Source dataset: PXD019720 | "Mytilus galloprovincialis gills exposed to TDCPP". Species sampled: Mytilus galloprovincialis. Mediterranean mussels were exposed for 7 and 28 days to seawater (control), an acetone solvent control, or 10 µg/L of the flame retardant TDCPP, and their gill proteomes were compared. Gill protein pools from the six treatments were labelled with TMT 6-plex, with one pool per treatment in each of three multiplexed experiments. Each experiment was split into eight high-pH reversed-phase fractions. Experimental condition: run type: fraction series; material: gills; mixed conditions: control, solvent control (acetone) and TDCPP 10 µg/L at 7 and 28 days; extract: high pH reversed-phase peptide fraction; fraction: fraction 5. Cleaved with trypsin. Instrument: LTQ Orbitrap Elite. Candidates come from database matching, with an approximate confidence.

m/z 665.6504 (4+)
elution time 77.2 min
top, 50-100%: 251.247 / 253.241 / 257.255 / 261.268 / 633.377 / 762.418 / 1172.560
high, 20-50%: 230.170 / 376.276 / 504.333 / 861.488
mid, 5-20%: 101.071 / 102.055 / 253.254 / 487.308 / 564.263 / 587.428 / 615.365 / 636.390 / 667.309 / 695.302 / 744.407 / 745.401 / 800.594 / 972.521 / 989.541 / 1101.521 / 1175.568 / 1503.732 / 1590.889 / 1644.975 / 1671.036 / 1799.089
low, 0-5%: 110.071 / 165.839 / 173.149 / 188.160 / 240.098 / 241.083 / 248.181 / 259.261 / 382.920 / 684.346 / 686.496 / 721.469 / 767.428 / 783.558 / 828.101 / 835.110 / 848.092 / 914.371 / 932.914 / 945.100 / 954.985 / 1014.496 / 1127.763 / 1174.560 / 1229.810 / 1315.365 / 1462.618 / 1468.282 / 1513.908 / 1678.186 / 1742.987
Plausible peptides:
  (+229.16)-K(+229.16)VIK(+229.16)QEQEQVEEQK(+229.16) (confidence 0.99)
Modified residues: a TMT 6/10/11-plex tag on the N-terminus, a TMT 6/10/11-plex tag on K1, a TMT 6/10/11-plex tag on K4 and a TMT 6/10/11-plex tag on K14; Molecular formula: C106[13C]16H207N25[15N]4O35; Calculated mass: 2658.5728 Da; Mass error: -0.1 ppm; Bonds covered: 9 of 13; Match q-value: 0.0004; From protein: Cilia- and flagella-associated protein 45 (MGAL_10B036346, A0A8B6EZW6); Organism: Mytilus galloprovincialis; Precursor neutral mass: 2658.572 Da; Order not shown by the fragments: I3-K4, Q5-E8
Explained peaks: {"376.276": "y1", "504.333": "y2", "633.377": "y3", "762.418": "y4", "861.488": "y5", "989.541": "y6", "1503.732": "y10", "587.428": "b1", "686.496": "b2", "1671.036": "b8", "1799.089": "b9", "487.308": "y2-17", "615.365": "y3-18", "744.407": "y4-18", "972.521": "y6-17", "101.071": "imm Q", "102.055": "imm E", "230.170": "cleaved tag"}